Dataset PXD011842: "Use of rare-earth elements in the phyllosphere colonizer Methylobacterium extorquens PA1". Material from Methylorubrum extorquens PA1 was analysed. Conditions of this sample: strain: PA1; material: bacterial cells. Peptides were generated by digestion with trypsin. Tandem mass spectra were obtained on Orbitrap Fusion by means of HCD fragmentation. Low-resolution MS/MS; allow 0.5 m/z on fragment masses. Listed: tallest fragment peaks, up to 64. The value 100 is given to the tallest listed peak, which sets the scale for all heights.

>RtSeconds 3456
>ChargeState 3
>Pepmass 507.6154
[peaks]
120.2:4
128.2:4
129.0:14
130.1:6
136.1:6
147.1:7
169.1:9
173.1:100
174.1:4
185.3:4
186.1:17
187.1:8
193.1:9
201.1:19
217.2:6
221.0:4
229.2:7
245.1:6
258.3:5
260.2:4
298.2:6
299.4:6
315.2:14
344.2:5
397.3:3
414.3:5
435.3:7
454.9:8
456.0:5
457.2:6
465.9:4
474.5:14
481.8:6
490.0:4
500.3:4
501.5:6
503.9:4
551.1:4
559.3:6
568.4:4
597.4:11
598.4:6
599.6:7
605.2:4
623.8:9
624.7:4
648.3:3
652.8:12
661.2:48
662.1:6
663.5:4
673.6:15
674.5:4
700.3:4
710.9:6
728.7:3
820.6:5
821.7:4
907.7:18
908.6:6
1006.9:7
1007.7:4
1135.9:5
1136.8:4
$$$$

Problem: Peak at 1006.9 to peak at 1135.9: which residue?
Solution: The residue matching the gap of 129.0 is glutamate (E), residue mass 129.0.

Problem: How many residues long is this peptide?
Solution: Residue count: 14.

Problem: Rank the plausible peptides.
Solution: SLGQEVSFGDKILK
Posterior probability: 0.99

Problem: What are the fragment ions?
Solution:
120.2 imm. F
147.1 y1
173.1 a2
201.1 b2
258.3 b3
260.2 y2
501.5 y4
503.9 y9++
568.4 y10++
597.4 b6-NH3
623.8 y11-H2O++
661.2 y12++
673.6 y6
674.5 y6 isotope
820.6 y7
907.7 y8
908.6 y8 isotope
1006.9 y9
1007.7 y9 isotope
1135.9 y10
1136.8 y10 isotope

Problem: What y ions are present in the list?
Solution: y1, y2, y4, y6, y7, y8, y9, y10 and y12.

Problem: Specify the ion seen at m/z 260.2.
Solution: Peak at m/z 260.2, assigned y2: the last 2 residues (LK), charge 1+.

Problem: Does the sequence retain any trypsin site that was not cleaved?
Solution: Yes: after K11 (1 in all).

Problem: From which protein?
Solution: Aspartate-semialdehyde dehydrogenase (asd, A0AAX3W9M7), residues 40 to 53.